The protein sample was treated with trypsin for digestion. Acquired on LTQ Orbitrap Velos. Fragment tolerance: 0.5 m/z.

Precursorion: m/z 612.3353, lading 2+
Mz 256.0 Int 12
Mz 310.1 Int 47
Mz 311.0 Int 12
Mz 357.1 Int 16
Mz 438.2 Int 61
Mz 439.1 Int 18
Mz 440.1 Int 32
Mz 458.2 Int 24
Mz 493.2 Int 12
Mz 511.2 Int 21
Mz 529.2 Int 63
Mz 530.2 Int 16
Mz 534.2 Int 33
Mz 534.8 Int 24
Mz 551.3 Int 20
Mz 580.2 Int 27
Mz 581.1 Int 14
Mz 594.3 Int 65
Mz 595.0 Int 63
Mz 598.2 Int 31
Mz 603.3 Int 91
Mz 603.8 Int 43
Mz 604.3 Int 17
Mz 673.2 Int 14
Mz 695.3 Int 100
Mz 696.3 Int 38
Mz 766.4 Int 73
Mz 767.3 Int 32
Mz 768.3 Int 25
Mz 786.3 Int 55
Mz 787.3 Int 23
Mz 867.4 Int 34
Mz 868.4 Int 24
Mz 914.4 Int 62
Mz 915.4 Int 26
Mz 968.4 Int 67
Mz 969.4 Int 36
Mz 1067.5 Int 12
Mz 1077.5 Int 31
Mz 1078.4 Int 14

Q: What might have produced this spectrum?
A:
1) GVVTTASGLQYK (prob. 0.99)

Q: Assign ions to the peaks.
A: 310.1 = y2 +YK; 438.2 = y3 +Q; 551.3 = y4 +L; 695.3 = y6 +SG; 766.4 = y7 +A; 867.4 = y8 +T; 968.4 = y9 +T; 1067.5 = y10 +V; 256.0 = b3 +GVV; 357.1 = b4 +T; 458.2 = b5 +T; 529.2 = b6 +A; 673.2 = b8 +SG; 786.3 = b9 +L; 914.4 = b10 +Q; 1077.5 = b11 +Y; 440.1 = b5-H2O; 511.2 = b6-H2O; 598.2 = b7-H2O; 534.2 = y10++ or y4-NH3; 603.3 = parent-H2O++; 439.1 = y3 isotope; 530.2 = b6 isotope; 696.3 = y6 isotope; 767.3 = y7 isotope; 787.3 = b9 isotope; 915.4 = b10 isotope; 969.4 = y9 isotope; 1078.4 = b11 isotope